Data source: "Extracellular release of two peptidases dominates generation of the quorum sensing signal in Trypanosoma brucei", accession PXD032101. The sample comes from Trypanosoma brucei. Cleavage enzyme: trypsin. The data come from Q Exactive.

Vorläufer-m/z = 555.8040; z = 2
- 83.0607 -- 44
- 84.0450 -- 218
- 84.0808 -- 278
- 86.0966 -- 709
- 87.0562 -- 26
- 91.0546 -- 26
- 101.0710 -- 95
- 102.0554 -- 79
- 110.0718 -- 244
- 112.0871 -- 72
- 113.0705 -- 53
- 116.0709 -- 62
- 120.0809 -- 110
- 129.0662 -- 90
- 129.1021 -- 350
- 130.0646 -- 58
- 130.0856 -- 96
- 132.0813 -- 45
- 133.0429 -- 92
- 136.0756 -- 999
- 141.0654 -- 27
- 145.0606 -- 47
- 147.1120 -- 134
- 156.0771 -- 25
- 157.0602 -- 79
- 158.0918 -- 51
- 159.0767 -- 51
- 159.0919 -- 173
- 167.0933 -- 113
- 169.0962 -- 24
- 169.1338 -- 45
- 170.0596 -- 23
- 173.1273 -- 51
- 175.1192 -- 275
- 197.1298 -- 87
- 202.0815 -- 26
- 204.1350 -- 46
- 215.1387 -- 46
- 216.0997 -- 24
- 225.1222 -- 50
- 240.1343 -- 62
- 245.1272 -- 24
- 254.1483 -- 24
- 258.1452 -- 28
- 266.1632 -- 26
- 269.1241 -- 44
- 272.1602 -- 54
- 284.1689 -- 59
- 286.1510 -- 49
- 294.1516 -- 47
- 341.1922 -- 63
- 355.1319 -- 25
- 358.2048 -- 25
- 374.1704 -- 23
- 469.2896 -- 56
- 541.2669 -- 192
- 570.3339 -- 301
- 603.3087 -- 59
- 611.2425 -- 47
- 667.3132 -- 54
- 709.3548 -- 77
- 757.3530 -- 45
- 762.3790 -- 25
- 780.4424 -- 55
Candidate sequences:
- (fo)-QLRDPAVQR - 85%
Modified residues: formylation on the N-terminus
Calculated mass: 1109.5942 Da
Error: -0.6 ppm
Intensity explained: 33%
Bonds covered: 4 of 8
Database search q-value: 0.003
Protein: Aminopeptidase, putative (Tb11.02.4440, Q385B0)
Species: Trypanosoma brucei
Residues whose order the peaks leave open: L2-D4, P5-A6, V7-Q8
Matched peaks:
- 83.0607 -- 44 [none]
- 84.0450 -- 218 [imm(Q-NH3)]
- 84.0808 -- 278 [none]
- 86.0966 -- 709 [imm(L/I)]
- 87.0562 -- 26 [none]
- 91.0546 -- 26 [none]
- 101.0710 -- 95 [imm(Q)]
- 102.0554 -- 79 [none]
- 110.0718 -- 244 [none]
- 112.0871 -- 72 [imm(R-NH3)]
- 113.0705 -- 53 [none]
- 116.0709 -- 62 [none]
- 120.0809 -- 110 [none]
- 129.0662 -- 90 [a(1)]
- 129.1021 -- 350 [none]
- 130.0646 -- 58 [none]
- 130.0856 -- 96 [none]
- 132.0813 -- 45 [none]
- 133.0429 -- 92 [none]
- 136.0756 -- 999 [none]
- 141.0654 -- 27 [none]
- 145.0606 -- 47 [none]
- 147.1120 -- 134 [none]
- 156.0771 -- 25 [none]
- 157.0602 -- 79 [b(1)]
- 158.0918 -- 51 [y(1)-NH3]
- 159.0767 -- 51 [none]
- 159.0919 -- 173 [none]
- 167.0933 -- 113 [none]
- 169.0962 -- 24 [none]
- 169.1338 -- 45 [none]
- 170.0596 -- 23 [none]
- 173.1273 -- 51 [none]
- 175.1192 -- 275 [y(1)]
- 197.1298 -- 87 [none]
- 202.0815 -- 26 [none]
- 204.1350 -- 46 [none]
- 215.1387 -- 46 [none]
- 216.0997 -- 24 [none]
- 225.1222 -- 50 [none]
- 240.1343 -- 62 [none]
- 245.1272 -- 24 [none]
- 254.1483 -- 24 [none]
- 258.1452 -- 28 [none]
- 266.1632 -- 26 [none]
- 269.1241 -- 44 [none]
- 272.1602 -- 54 [none]
- 284.1689 -- 59 [none]
- 286.1510 -- 49 [y(2)-NH3]
- 294.1516 -- 47 [none]
- 341.1922 -- 63 [none]
- 355.1319 -- 25 [none]
- 358.2048 -- 25 [none]
- 374.1704 -- 23 [none]
- 469.2896 -- 56 [none]
- 541.2669 -- 192 [b(4)]
- 570.3339 -- 301 [y(5)]
- 603.3087 -- 59 [none]
- 611.2425 -- 47 [none]
- 667.3132 -- 54 [none]
- 709.3548 -- 77 [b(6)]
- 757.3530 -- 45 [none]
- 762.3790 -- 25 [none]
- 780.4424 -- 55 [none]